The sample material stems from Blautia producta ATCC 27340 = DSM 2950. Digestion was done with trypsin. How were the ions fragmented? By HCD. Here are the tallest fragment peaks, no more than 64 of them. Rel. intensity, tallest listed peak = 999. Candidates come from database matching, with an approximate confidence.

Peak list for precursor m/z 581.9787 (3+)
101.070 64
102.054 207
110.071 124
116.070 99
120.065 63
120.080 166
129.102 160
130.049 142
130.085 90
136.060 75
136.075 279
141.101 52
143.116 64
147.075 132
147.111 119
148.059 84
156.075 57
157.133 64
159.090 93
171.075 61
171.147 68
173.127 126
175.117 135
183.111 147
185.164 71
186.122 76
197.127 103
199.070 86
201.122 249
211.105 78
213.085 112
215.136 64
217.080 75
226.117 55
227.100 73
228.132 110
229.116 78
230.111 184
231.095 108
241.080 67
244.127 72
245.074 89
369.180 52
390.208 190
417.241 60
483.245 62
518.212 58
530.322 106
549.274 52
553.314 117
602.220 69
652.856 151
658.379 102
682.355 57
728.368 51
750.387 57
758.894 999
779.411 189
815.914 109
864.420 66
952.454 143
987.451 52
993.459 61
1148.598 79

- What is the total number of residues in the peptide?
  Residue count: 14.

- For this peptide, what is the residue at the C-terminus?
  The residue is arginine (R).

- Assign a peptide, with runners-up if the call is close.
  LNPDRPVYMQLIER (prob. 99%)

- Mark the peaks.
  101.070 -> imm(Q), 102.054 -> imm(E), 136.075 -> imm(Y), 175.117 -> y1, 211.105 -> b2-NH3, 228.132 -> b2, 417.241 -> y3, 530.322 -> y4, 652.856 -> y10 2+, 658.379 -> y5, 728.368 -> int PDRPVY, 750.387 -> y12-NH3 2+, 758.894 -> y12 2+, 815.914 -> y13 2+, 1148.598 -> y9

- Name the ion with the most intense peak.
  The peak at m/z 758.894 is y12 2+: the last 12 residues (PDRPVYMQLIER), charge 2+.